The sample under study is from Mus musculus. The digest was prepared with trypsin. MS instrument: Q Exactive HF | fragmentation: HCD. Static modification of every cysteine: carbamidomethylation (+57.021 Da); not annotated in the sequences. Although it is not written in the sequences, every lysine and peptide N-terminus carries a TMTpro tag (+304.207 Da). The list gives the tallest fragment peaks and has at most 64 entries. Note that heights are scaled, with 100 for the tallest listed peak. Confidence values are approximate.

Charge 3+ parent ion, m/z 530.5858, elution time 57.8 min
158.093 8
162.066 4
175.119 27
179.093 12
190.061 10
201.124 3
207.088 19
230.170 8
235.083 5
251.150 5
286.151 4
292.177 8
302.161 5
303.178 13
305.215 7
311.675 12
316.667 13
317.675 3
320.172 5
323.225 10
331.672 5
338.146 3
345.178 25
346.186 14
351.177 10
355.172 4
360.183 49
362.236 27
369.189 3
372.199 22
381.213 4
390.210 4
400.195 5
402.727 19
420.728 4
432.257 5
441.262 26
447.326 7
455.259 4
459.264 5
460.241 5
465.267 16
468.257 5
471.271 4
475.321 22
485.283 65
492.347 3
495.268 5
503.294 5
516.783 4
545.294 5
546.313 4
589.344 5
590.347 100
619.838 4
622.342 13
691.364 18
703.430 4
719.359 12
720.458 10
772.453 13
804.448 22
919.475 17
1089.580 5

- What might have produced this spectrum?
  * GLDIS[Phospho]HIS[Phospho]QR [0.99]

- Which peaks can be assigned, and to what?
  590.347: b3, 485.283: y4-H3PO4, 175.119: y1, 362.236: b1, 475.321: b2, 372.199: y3-H3PO4, 622.342: y5-H3PO4, 772.453: b5-H3PO4, 303.178: y2, 311.675: y5-H3PO4²⁺, 158.093: y1-NH3, 447.326: a2, 305.215: whole tag, 251.150: HI internal, 286.151: y2-NH3, 703.430: b4, 455.259: b6-H3PO4²⁺

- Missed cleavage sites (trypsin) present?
  There are none.